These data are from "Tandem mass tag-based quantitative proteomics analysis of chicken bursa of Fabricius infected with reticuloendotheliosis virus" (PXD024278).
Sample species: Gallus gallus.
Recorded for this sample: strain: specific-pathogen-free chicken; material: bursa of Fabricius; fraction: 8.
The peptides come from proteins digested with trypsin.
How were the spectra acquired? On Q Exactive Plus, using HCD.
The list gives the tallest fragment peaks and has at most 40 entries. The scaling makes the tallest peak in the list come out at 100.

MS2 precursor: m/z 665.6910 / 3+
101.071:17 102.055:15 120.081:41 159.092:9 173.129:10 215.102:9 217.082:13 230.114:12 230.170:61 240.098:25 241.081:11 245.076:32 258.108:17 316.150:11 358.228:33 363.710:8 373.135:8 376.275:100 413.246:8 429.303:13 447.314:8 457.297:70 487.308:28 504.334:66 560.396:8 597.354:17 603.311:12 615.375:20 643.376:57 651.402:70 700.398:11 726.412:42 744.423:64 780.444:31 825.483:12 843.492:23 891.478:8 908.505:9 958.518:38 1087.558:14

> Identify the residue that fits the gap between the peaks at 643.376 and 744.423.
A gap of 101.047 fits threonine (T), residue mass 101.048.

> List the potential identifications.
(tmt)-GAVWTVDEQEFQK(tmt)
P(correct): 0.99

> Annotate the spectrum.
376.275 is y1 | 651.402 is y3 | 457.297 is b3 | 504.334 is y2 | 744.423 is b5 | 230.170 is intact tag | 643.376 is b4 | 726.412 is b5-H2O | 120.081 is immonium F | 958.518 is b7 | 358.228 is b2 | 245.076 is internal DE | 780.444 is y4 | 487.308 is y2-NH3 | 240.098 is internal EQ-H2O | 843.492 is b6 | 101.071 is immonium Q | 258.108 is internal EQ | 102.055 is immonium E | 1087.558 is b8 | 217.082 is internal DE-CO | 429.303 is a3 | 230.114 is internal EQ-CO | 825.483 is b6-H2O | 316.150 is internal TVD | 908.505 is y5 | 159.092 is immonium W | 215.102 is internal VD | 373.135 is internal DEQ | 891.478 is y5-NH3

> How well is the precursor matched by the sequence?
The error is -0.2 ppm, given a calculated m/z of 665.6911.

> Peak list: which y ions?
y1, y2, y3, y4 and y5.

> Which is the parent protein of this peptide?
Forkhead box protein P1 (FOXP1, Q58NQ4), residues 540 to 552.

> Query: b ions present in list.
b2, b3, b4, b5, b6, b7 and b8.